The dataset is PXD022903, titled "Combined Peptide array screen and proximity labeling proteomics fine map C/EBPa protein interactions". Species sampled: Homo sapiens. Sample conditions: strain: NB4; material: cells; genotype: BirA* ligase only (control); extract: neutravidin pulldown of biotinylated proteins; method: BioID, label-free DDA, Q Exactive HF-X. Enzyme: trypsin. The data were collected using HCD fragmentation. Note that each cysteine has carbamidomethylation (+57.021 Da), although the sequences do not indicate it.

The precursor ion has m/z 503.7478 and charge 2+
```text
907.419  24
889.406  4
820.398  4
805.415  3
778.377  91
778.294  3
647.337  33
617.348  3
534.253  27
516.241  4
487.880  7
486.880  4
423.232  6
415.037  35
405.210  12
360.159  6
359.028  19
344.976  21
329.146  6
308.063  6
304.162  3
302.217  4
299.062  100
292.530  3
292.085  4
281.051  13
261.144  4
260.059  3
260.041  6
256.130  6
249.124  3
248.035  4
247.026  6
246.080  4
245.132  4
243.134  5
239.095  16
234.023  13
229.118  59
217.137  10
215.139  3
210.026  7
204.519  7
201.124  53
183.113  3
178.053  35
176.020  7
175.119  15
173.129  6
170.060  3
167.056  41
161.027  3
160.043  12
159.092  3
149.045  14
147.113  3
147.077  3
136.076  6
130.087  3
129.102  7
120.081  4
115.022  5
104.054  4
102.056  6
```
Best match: VEMLETER
Confidence: very strong
Other contenders: -
Chemical formula: C41H71N11O16S
Error: +0.9 ppm
Share of listed intensity explained: 41%
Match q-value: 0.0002
Organism: Homo sapiens
Order taken from the database: none
Peak annotations: immonium E 102.056; immonium M 104.054; y1 175.119; a2 201.124; b2 229.118; y2 304.162; b3 360.159; y3 405.210; y4-H2O 516.241; y4 534.253; y5 647.337; y6 778.377; y7-H2O 889.406; y7 907.419